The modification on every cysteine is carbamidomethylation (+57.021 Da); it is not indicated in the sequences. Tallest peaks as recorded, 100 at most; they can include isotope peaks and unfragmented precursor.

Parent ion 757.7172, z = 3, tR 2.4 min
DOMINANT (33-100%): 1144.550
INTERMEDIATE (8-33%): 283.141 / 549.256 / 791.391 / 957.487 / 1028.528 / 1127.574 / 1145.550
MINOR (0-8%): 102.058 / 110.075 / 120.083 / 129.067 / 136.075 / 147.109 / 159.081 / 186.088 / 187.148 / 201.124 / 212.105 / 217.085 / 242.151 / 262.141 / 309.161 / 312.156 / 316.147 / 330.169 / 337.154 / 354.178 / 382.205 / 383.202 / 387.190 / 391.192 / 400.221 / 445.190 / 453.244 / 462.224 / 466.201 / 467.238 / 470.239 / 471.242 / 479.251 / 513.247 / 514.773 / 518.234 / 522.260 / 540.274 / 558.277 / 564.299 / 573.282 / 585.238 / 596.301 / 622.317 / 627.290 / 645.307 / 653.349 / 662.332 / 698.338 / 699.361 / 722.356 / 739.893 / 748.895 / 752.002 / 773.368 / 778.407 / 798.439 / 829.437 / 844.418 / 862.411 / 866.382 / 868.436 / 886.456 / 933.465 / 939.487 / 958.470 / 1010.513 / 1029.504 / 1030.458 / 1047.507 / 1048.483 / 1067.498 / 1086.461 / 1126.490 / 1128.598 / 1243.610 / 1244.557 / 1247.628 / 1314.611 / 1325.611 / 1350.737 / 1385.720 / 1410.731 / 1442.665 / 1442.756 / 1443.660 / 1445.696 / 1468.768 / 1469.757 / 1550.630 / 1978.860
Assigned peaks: y11 at 1144.550, y11 iso1 at 1145.550, b11 at 1028.528, y5 at 549.256, y7 at 791.391, b12 at 1127.574, internal-PNA at 283.141, b10 at 957.487, b8 at 829.437, y10 at 1047.507, y9 at 933.465, b7-H2O at 698.338, y8 at 862.411, b11-H2O at 1010.513, b3-H2O at 312.156, y6 at 662.332, internal-PN at 212.105, y12++ at 622.317, y4 at 462.224, b9 at 886.456, b5 at 558.277, y10-H2O at 1029.504, b3 at 330.169, b4 at 445.190, y12 at 1243.610, y2 at 262.141, b6 at 645.307, b2 at 217.085, internal-PNAA at 354.178, y7-H2O++ at 387.190, b6-H2O at 627.290, y7-H2O at 773.368, y8-H2O at 844.418, b9-H2O at 868.436, internal-LS at 201.124, y9++ at 467.238, b5-H2O at 540.274, y16++ at 778.407, b10-H2O at 939.487, y10-NH3 at 1030.458, internal-ALG at 242.151, internal-GA at 129.067, internal-NA at 186.088, y14 at 1385.720
Proposed peptide: DTLDLSALGAAVPNAAELSAEDK
ID confidence: 0.99
Alternative assignments: -
Mods: none
Formula: C96H159N25O38
Precursor mass error: +0.9 ppm
Bonds covered: 19 of 22
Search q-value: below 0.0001
Precursor neutral mass: 2270.130 Da

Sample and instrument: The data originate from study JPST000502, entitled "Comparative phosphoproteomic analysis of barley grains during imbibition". Experimental condition: organism: Hordeum vulgare; strain: Golden Promise; material: embryo; extract: phosphopeptide enrichment (HAMMOC, titania). The digest was prepared with trypsin. The instrument was TripleTOF 5600.